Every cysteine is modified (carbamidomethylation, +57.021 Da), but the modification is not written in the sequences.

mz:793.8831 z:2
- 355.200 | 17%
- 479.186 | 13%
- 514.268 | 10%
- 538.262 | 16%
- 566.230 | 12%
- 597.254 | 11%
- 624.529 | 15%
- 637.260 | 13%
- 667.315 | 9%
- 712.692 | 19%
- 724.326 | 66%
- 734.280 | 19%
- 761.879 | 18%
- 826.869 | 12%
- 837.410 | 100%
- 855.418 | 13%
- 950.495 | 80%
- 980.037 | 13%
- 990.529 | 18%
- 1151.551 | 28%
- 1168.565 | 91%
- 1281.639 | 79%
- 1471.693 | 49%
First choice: ASM[Oxidation]IW[Dioxidation]IIGEYAER (prob. 90%)
Calculated monoisotopic mass: 1585.7446 Da
Mass error: +4.4 ppm
Share of listed intensity explained: 68%
Neutral mass: 1585.752 Da
Stretches of unproven order: A1-M3, G8-E9, Y10-R13
Annotated peaks:
355.200	b4-CH4SO
538.262	y4
566.230	int(SM[Oxidation]IW[Dioxidation])
637.260	b5
724.326	y6
761.879	parent-CH4SO^2
837.410	y7
950.495	y8
1168.565	y9
1281.639	y10

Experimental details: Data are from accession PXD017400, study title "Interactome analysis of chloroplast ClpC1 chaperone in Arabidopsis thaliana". Source organism: Arabidopsis thaliana. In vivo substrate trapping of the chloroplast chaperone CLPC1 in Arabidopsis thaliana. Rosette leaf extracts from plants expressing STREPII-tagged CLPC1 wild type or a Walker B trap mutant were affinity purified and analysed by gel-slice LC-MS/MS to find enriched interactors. Sample conditions: material: rosette leaf, StrepTactin affinity eluate. For digestion, trypsin was used. Analysis was carried out on Q Exactive.